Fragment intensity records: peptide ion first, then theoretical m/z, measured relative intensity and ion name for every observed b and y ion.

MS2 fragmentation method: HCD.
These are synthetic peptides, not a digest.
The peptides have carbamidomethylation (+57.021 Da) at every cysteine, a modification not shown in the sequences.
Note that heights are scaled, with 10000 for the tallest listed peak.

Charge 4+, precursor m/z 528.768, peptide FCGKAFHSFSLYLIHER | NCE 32
175.119	2100 (y1)
221.114	2700 (y3++)
277.656	1600 (y4++)
304.162	1801 (y2)
308.106	2500 (b2)
334.198	700 (y5++)
356.168	200 (b6++)
365.128	200 (b3)
415.730	1300 (y6++)
424.697	600 (b7++)
441.220	10000 (y3)
467.914	600 (y11+++)
468.213	500 (b8++)
515.788	800 (y8++)
520.255	800 (b13+++)
540.616	300 (y13+++)
541.747	300 (b9++)
554.305	7500 (y4)
583.314	500 (y14+++)
585.263	1500 (b10++)
589.322	800 (y9++)
602.321	2400 (y15+++)
641.805	2600 (b11++)
655.665	2000 (y16+++)
667.389	4399 (y5)
701.367	1200 (y11++)
711.328	200 (b6)
723.337	1801 (b12++)
774.902	200 (y12++)
779.879	600 (b13++)
810.420	600 (y13++)
830.452	3000 (y6)
943.536	900 (y7)
1030.568	1000 (y8)
1177.636	300 (y9)
1264.668	300 (y10)
1282.604	200 (b11)

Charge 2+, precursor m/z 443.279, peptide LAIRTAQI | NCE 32
132.102	3899 (y1)
185.128	4199 (b2)
260.160	400 (y2)
454.314	1300 (b4)
555.361	800 (b5)
588.346	2900 (y5)
626.398	6001 (b6)
701.430	10000 (y6)
754.457	7500 (b7)
772.468	8501 (y7)

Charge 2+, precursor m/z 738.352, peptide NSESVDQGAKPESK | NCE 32
147.113	600 (y1)
202.082	4099 (b2)
234.145	3899 (y2)
331.125	2500 (b3)
363.187	300 (y3)
418.157	1700 (b4)
422.730	300 (y8++)
460.240	10000 (y4)
480.243	500 (y9++)
517.225	300 (b5)
529.777	400 (y10++)
573.293	1700 (y11++)
588.335	2200 (y5)
632.252	900 (b6)
637.815	1400 (y12++)
659.372	700 (y6)
681.331	1801 (y13++)
716.394	3899 (y7)
760.311	300 (b7)
817.332	300 (b8)
844.452	2300 (y8)
888.369	500 (b9)
959.479	6099 (y9)
1016.464	300 (b10)
1058.548	2000 (y10)
1145.580	4099 (y11)
1242.560	600 (b12)
1274.622	1300 (y12)

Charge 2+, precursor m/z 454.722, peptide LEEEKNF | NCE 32
166.086	3501 (y1)
243.134	10000 (b2)
280.129	2800 (y2)
372.182	800 (b6++)
408.224	6602 (y3)
537.267	2700 (y4)
666.309	4199 (y5)
795.352	4199 (y6)

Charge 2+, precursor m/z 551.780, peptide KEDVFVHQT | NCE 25
248.124	2900 (y2)
258.145	600 (b2)
373.172	1000 (b3)
385.183	3201 (y3)
428.222	2000 (b7++)
472.240	900 (b4)
484.251	1200 (y4)
492.251	10000 (b8++)
619.309	500 (b5)
631.320	1200 (y5)
718.377	1300 (b6)
730.388	600 (y6)
845.415	1300 (y7)
855.436	3201 (b7)
974.458	1600 (y8)

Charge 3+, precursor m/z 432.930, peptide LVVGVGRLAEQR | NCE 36
175.119	2100 (y1)
213.160	1700 (b2)
303.178	3101 (y2)
415.236	500 (y7++)
464.770	500 (y8++)
493.281	3799 (y9++)
503.257	1000 (y4)
542.815	10000 (y10++)
592.349	2000 (y11++)
616.341	1600 (y5)
829.464	300 (y7)
928.532	500 (y8)

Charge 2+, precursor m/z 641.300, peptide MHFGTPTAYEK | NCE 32
147.113	900 (y1)
269.107	10000 (b2)
276.155	700 (y2)
416.175	2300 (b3)
439.219	1200 (y3)
473.197	200 (b4)
510.256	600 (y4)
574.244	500 (b5)
575.780	2800 (y10++)
611.304	100 (y5)
708.356	2700 (y6)
809.404	500 (y7)
843.382	600 (b8)
866.425	2600 (y8)
1006.445	300 (b9)
1013.494	5601 (y9)
1135.488	200 (b10)
1150.553	300 (y10)

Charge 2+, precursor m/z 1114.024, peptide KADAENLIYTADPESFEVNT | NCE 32
120.066	400 (y1)
200.139	600 (b2)
234.108	4600 (y2)
315.166	4099 (b3)
333.177	1600 (y3)
386.203	800 (b4)
462.219	800 (y4)
515.246	2400 (b5)
560.288	300 (b10++)
609.288	500 (y5)
629.289	1600 (b6)
653.320	500 (b12++)
696.320	200 (y6)
701.846	400 (b13++)
742.373	6001 (b7)
766.367	400 (b14++)
809.883	300 (b15++)
855.457	10000 (b8)
883.418	200 (b16++)
922.415	2000 (y8)
947.939	200 (b17++)
1018.520	3899 (b9)
1037.442	200 (y9)
1119.568	1300 (b10)
1190.605	1700 (b11)
1305.632	4500 (b12)